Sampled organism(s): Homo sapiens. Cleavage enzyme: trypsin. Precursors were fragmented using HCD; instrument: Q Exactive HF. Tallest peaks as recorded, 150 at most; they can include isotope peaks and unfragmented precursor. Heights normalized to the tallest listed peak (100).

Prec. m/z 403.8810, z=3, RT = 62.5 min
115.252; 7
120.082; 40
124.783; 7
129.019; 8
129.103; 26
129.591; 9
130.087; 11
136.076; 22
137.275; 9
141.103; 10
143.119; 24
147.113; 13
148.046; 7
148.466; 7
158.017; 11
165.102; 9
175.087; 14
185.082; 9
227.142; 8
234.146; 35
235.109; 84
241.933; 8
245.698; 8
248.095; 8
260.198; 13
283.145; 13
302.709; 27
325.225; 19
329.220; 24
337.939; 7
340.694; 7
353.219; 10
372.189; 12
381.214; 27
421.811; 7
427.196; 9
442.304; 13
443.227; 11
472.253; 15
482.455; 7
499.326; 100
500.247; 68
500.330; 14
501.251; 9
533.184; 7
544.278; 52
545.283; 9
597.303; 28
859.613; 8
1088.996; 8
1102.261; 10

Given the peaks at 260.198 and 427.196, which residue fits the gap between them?
The gap amounts to 166.998; the matching residue is serine (S) with phosphorylation at residue mass 166.998.

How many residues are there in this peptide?
Its length is 12 residues.

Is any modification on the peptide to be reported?
Yes. Modification(s): phosphorylation on S10.

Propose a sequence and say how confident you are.
KADAGGLGIS(ph)IK
How sure: high, 99%

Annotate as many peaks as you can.
- 129.103: y1-18
- 130.087: y1-17
- 147.113: y1
- 260.198: y2
- 329.220: y3-98
- 427.196: y3
- 442.304: y4-98
- 443.227: b5
- 472.253: a6
- 499.326: y5-98
- 500.247: b6
- 500.330: y5-98 isotope
- 501.251: b6 isotope
- 597.303: y5